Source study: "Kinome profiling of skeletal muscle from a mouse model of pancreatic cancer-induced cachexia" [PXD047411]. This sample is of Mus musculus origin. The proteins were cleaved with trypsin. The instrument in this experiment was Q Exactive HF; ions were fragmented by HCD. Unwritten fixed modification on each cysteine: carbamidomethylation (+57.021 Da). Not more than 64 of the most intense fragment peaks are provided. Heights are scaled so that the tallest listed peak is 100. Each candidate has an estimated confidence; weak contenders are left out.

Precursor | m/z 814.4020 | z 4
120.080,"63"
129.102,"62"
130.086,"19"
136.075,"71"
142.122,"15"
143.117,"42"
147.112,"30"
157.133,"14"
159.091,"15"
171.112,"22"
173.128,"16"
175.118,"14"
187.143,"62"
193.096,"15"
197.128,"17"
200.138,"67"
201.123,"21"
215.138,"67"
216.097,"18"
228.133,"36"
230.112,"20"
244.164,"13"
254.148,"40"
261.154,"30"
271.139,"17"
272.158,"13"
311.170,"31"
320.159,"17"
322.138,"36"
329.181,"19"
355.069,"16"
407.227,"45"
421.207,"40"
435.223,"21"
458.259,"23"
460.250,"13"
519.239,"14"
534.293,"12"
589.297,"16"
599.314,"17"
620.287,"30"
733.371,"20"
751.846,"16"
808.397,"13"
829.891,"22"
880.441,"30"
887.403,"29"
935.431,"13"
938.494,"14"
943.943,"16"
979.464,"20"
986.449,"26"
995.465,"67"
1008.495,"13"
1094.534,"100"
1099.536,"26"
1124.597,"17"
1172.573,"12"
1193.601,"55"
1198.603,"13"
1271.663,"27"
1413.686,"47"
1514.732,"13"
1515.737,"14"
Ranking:
  AAQSQLSQGDLVVAIDGVNTDTMTHLEAQNK [secure]
Mods: none | Monoisotopic mass: 3253.5885 Da | Error: -2.9 ppm | Intensity explained: 22% | Protein: LIM domain-binding protein 3 (Ldb3, Q9JKS4) | Location: 38-68 | Measured neutral mass: 3253.579 Da
Fragment assignments: 147.112 y1+; 261.154 y2+; 460.250 y4+; 589.297 y5+; 1172.573 y10+; 751.846 y13++; 829.891 y15++; 887.403 y16++; 943.943 y17++; 979.464 y18++; 271.139 b3+; 599.314 b6+; 986.449 b10+; 1099.536 b11+; 1198.603 b12+; 129.102 y1-H2O+; 130.086 y1-NH3+; 935.431 y17-NH3++
Likely co-fragmented peptide: ITGYVVDFLTEENK, charge 2, m/z 814.41; its peaks: 215.138 b2+; 272.158 b3+; 435.223 b4+; 519.239 y4+; 534.293 b5+; 620.287 y5+; 733.371 y6+; 880.441 y7+; 995.465 y8+; 1094.534 y9+; 1193.601 y10+; 1413.686 y12+; 1514.732 y13+